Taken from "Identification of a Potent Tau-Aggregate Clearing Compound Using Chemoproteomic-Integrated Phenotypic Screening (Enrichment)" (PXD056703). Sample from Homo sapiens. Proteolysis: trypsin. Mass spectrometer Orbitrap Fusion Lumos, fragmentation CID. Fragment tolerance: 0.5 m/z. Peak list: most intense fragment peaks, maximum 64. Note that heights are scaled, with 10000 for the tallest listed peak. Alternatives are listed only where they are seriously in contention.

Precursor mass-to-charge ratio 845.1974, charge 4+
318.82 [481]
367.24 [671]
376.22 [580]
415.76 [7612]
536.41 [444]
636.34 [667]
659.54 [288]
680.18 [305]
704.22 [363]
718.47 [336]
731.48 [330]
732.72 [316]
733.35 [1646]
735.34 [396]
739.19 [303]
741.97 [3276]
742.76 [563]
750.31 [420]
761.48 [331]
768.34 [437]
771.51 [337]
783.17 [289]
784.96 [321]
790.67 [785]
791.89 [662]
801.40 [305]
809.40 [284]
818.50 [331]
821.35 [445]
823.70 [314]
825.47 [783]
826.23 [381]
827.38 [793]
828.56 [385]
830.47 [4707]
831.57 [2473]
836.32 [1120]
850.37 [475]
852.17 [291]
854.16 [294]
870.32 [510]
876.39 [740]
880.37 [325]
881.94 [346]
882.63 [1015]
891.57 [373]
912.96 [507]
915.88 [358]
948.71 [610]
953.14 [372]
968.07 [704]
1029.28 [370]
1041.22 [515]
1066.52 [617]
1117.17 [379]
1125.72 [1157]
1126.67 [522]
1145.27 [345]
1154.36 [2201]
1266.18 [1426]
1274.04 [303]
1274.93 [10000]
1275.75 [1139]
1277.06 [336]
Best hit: HTEAPLYVVDK[+229.1629]PVPEESEGPGSPPPYK[+229.1629]
Probability: 99%
Mods: a TMT 6/10/11-plex tag on K11 and a TMT 6/10/11-plex tag on K27
Molecular formula: C149[13C]8H239N33[15N]2O47
Theoretical neutral mass: 3376.7597 Da
Intensity explained: 59%
Backbone bonds with an ion: 8 of 26
Taxon: Homo sapiens
Measured neutral mass: 3376.760 Da
Order not fixed by the main ion series: H1-K11, P12-E15, E16-E18, P20-S22, P25-Y26
Fragment annotation:
mz,ion
376.22,y_1
415.76,y_5++
636.34,y_3
733.35,y_4
741.97,b_11++
830.47,y_5
831.57,y_5 13C
882.63,b_23+++
953.14,b_15++
1125.72,b_18++
1154.36,b_19++
1274.93,b_22++